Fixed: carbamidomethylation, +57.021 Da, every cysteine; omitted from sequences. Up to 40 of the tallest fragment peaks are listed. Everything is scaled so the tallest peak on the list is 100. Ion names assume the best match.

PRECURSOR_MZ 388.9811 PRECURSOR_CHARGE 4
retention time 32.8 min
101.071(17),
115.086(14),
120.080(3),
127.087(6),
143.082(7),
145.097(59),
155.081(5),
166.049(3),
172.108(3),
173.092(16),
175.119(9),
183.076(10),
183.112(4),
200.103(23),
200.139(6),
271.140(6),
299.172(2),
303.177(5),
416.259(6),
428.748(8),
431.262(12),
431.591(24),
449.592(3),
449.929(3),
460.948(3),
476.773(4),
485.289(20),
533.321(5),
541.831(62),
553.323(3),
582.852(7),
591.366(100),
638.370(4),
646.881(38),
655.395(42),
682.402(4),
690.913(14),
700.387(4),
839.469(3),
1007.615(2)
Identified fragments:
101.071,imm Q
115.086,int(AA-CO)
120.080,imm F
143.082,int(AA)
145.097,a2
155.081,b2-H2O
172.108,int(AQ-CO)
173.092,b2
175.119,y1
200.103,int(AQ)
271.140,int(AAQ)
299.172,int(AQV)
303.177,y2
416.259,y3
428.748,y6++
460.948,y11+++
476.773,y7-NH3++
485.289,y7++
533.321,y8-NH3++
541.831,y8++
553.323,y4
582.852,y9-NH3++
591.366,y9++
646.881,y10-NH3++
655.395,y10++
682.402,y11-NH3++
690.913,y11++
700.387,y5
839.469,y6-NH3
Best hit: TAAQVLIRFHIQR
Assignment confidence: near certain, 99%
Molecular formula: C70H117N23O17; Precursor error: -2.9 ppm; Explained intensity: 87%; Cleavages seen: 11 of 12; Protein: Aldo-keto reductase family 1 member B10 (AKR1B10, O60218); Residues: 244-256; Species: Homo sapiens; Precursor neutral mass: 1551.895 Da

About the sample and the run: The origin of the sample is Homo sapiens. Digest: trypsin. Fragmentation was carried out by HCD.